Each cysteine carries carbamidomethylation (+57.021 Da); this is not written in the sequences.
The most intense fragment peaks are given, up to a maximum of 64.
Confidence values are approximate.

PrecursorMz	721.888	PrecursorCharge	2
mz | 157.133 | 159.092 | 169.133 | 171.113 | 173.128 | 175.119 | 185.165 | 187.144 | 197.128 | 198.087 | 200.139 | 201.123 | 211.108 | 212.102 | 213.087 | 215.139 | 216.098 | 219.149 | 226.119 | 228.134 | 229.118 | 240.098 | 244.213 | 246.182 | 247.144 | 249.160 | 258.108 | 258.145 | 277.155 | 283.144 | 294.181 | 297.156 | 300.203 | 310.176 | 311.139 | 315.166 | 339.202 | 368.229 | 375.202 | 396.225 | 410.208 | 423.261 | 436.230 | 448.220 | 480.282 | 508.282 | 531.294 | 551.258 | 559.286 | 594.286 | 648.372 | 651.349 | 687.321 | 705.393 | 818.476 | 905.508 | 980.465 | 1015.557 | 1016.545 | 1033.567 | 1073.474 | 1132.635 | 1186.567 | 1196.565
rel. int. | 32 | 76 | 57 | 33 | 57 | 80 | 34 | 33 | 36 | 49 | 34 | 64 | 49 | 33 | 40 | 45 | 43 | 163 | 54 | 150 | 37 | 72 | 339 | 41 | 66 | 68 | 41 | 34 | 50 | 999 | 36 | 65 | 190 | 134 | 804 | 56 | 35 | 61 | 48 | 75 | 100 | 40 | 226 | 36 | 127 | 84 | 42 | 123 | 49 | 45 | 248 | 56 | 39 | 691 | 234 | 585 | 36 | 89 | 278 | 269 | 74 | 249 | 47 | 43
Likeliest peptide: YFVQSIGPAGLYK, 0.99
Mods: none; Molecular formula: C70H103N15O18; Share of listed intensity explained: 73%; Cleavages seen: 9 of 12; Neutral mass: 1441.761 Da; Residues the ladder does not order: Y1-F2, P8-A9, Y12-K13
Identified fragments: 171.113 -> internal-IG, 173.128 -> internal-SI-CO, 198.087 -> internal-QS-H2O, 200.139 -> internal-VQ-CO, 201.123 -> internal-SI, 216.098 -> internal-QS, 219.149 -> internal-FV-CO, 226.119 -> internal-GPA, 228.134 -> internal-VQ, 247.144 -> internal-FV, 249.160 -> internal-LY-CO, 258.145 -> internal-SIG, 277.155 -> internal-LY, 283.144 -> a2, 297.156 -> internal-VQS-H2O, 310.176 -> y2, 311.139 -> b2, 315.166 -> internal-VQS, 339.202 -> internal-IGPA, 375.202 -> internal-FVQ, 410.208 -> b3, 423.261 -> y3, 480.282 -> y4, 508.282 -> y10-H2O(2+), 648.372 -> y6, 705.393 -> y7, 818.476 -> y8, 905.508 -> y9, 1015.557 -> y10-H2O, 1016.545 -> y10-NH3, 1033.567 -> y10, 1132.635 -> y11

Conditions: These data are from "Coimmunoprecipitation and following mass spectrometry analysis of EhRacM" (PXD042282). The sample is from Entamoeba histolytica HM-1:IMSS. Sample conditions: strain: HM-1:IMSS; material: trophozoites; genotype: empty vector (pEhEx-HA mock); treatment: DSP crosslinking; medium: BIS medium; extract: anti-HA co-immunoprecipitation eluate. Enzymatic digestion was performed using trypsin. MS used: Orbitrap Fusion Lumos.